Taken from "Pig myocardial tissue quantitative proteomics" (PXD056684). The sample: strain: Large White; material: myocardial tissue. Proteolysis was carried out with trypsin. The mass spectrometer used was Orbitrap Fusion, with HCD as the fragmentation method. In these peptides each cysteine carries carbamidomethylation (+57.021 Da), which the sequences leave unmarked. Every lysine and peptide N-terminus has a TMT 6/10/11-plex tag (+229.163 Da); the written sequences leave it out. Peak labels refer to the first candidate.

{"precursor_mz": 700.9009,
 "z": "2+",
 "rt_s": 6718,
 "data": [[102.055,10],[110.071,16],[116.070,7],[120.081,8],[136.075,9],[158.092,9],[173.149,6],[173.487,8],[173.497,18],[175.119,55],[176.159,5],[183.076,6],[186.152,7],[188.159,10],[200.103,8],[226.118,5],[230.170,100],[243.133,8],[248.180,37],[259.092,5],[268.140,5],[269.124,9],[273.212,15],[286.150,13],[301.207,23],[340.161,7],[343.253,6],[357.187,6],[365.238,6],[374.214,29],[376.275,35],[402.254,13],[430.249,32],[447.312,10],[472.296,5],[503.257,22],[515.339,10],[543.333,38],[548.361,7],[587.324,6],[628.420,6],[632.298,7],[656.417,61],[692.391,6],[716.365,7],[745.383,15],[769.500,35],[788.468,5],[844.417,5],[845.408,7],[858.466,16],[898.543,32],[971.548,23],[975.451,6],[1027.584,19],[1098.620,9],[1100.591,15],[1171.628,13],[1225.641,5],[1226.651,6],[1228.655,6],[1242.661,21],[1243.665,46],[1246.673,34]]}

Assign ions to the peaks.
102.055 is E immonium | 158.092 is y1-NH3 | 175.119 is y1 | 200.103 is internal AQ | 230.170 is intact tag | 243.133 is internal EL | 259.092 is internal EE | 273.212 is a1 | 286.150 is y2-NH3 | 301.207 is b1 | 357.187 is y3-NH3 | 374.214 is y3 | 402.254 is a2 | 430.249 is b2 | 503.257 is y4 | 515.339 is a3 | 543.333 is b3 | 628.420 is a4 | 632.298 is y5 | 656.417 is b4 | 692.391 is p-NH3++ | 745.383 is y6 | 769.500 is b5 | 858.466 is y7 | 898.543 is b6 | 971.548 is y8 | 1027.584 is b7 | 1098.620 is b8 | 1100.591 is y9

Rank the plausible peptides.
AELLLEEAQR, high, 99%

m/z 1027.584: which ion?
At m/z 1027.584 the ion is b7, which denotes the first 7 residues (AELLLEE), charge 1+.